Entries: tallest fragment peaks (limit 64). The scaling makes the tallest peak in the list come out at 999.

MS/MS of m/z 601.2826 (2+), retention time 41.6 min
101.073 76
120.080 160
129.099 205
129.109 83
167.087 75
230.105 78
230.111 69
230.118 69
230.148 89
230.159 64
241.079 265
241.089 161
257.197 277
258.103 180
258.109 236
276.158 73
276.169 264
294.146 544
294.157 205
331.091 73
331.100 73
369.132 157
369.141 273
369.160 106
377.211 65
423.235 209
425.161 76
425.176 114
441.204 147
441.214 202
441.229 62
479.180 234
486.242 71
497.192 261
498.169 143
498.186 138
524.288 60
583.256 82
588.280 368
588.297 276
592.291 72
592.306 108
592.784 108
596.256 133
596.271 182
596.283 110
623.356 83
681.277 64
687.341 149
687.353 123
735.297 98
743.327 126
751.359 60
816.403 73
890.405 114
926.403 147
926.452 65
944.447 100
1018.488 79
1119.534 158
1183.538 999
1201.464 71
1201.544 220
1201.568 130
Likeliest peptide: QEQEVFFKM(ox)
P(correct): 0.99
Formula: C54H80N12O17S; Theoretical neutral mass: 1200.5485 Da; Backbone bonds with an ion: 6 of 8; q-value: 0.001; From protein: STE20-like serine/threonine-protein kinase (SLK, Q9H2G2); Protein positions: 1198-1206; Protein's organism: Homo sapiens
Fragment annotation:
101.073 76 a1
120.080 160 immonium F
129.099 205 ?
129.109 83 ?
167.087 75 ?
230.105 78 ?
230.111 69 a2
230.118 69 ?
230.148 89 y2-CH4SO
230.159 64 ?
241.079 265 b2-NH3
241.089 161 ?
257.197 277 ?
258.103 180 ?
258.109 236 b2
276.158 73 ?
276.169 264 ?
294.146 544 y2
294.157 205 ?
331.091 73 ?
331.100 73 ?
369.132 157 ?
369.141 273 b3-NH3
369.160 106 ?
377.211 65 y3-CH4SO
423.235 209 internal FFK
425.161 76 ?
425.176 114 ?
441.204 147 ?
441.214 202 y3
441.229 62 ?
479.180 234 ?
486.242 71 ?
497.192 261 b4-H2O
498.169 143 ?
498.186 138 b4-NH3
524.288 60 y4-CH4SO
583.256 82 ?
588.280 368 y4
588.297 276 ?
592.291 72 ?
592.306 108 ?
592.784 108 ?
596.256 133 ?
596.271 182 b5-H2O
596.283 110 ?
623.356 83 y5-CH4SO
681.277 64 ?
687.341 149 ?
687.353 123 y5
735.297 98 ?
743.327 126 b6-H2O
751.359 60 ?
816.403 73 y6
890.405 114 b7-H2O
926.403 147 ?
926.452 65 y7-H2O
944.447 100 y7
1018.488 79 b8-H2O
1119.534 158 ?
1183.538 999 ?
1201.464 71 ?
1201.544 220 prec
1201.568 130 ?

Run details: The material is from Homo sapiens. Conditions of this sample: strain: LCL 721.220; material: B-lymphoblast cell line; genotype: HLA-B*44:05 W147A mutant with tapasin; extract: MHC class I immunoaffinity purified peptides, acid eluted; fraction: 3. Enzyme: none (no digestion step). The mass spectrometer used for acquisition was TripleTOF 5600.